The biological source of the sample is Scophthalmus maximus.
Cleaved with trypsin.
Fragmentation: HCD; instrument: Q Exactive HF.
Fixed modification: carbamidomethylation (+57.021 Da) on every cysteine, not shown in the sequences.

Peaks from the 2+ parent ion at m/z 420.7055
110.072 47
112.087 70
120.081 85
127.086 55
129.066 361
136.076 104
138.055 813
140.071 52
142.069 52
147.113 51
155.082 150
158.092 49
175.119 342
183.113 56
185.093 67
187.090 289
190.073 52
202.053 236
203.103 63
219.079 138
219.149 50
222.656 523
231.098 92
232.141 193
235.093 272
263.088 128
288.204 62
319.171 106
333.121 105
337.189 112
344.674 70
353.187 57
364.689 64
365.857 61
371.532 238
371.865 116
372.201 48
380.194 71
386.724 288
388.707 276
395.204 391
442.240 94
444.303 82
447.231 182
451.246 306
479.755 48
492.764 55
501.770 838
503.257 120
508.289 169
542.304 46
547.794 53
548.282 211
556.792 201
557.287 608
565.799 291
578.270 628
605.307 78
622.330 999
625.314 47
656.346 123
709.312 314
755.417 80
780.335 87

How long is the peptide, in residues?
Peptide length = 7 residues.

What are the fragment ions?
175.119 is y1 | 232.141 is y2 | 395.204 is y3 | 508.289 is y4 | 622.330 is y5 | 219.079 is b2 | 333.121 is b3 | 158.092 is y1-NH3 | 605.307 is y5-NH3 | 155.082 is b2-CH4SO | 388.707 is parent-CH4SO²⁺ | 112.087 is Imm-R-NH3 | 136.076 is Imm-Y

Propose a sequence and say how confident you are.
AM(+15.99)NIYGR (99%)
Likely also present: MMMQSGR, charge 2, m/z 420.68; its peaks: 263.088 is b2 | 319.171 is y3 | 447.231 is y4 | 578.270 is y5 | 709.312 is y6